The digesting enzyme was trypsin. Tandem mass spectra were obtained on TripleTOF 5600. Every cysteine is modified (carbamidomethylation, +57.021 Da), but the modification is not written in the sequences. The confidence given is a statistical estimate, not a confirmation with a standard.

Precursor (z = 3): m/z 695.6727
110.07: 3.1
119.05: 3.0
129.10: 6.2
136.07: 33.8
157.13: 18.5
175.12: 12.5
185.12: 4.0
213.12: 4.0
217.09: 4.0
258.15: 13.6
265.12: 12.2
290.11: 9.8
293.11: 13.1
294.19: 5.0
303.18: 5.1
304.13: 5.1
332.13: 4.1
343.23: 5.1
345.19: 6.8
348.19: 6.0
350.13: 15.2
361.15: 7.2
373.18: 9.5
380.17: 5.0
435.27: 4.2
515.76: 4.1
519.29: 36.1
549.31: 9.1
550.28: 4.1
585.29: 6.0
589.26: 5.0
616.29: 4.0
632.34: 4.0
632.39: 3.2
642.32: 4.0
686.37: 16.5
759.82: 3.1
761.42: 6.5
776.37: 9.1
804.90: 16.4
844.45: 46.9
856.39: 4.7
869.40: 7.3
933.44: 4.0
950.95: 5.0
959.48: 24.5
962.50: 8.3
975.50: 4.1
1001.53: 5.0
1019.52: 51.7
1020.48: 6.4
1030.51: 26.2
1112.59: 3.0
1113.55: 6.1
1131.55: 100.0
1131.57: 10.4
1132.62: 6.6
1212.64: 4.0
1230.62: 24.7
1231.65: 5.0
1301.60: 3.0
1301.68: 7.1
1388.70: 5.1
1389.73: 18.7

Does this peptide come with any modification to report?
No.

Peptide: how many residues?
Residues: 19.

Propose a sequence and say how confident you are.
ALYEGYSAVTADGTHNFLR
ID confidence: 99%

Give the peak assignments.
imm(Y) (136.07); a2 (157.13); y1 (175.12); int(YE-CO) (265.12); int(YE) (293.11); b3 (348.19); y3 (435.27); y9²⁺ (515.76); y4 (549.31); y12-H2O²⁺ (642.32); y5 (686.37); y14²⁺ (776.37); y15²⁺ (804.90); y7 (844.45); y16²⁺ (869.40); y17²⁺ (950.95); y8 (959.48); y9 (1030.51); y10-H2O (1113.55); y10 (1131.55); y11 (1230.62); y12 (1301.68); y13 (1388.70)

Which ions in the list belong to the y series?
y1, y3, y4, y5, y7, y8, y9, y10, y11, y12, y13, y14, y15, y16 and y17.

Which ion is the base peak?
The peak at m/z 1131.55 is the ion y10, which here means the last 10 residues (TADGTHNFLR), charge 1+.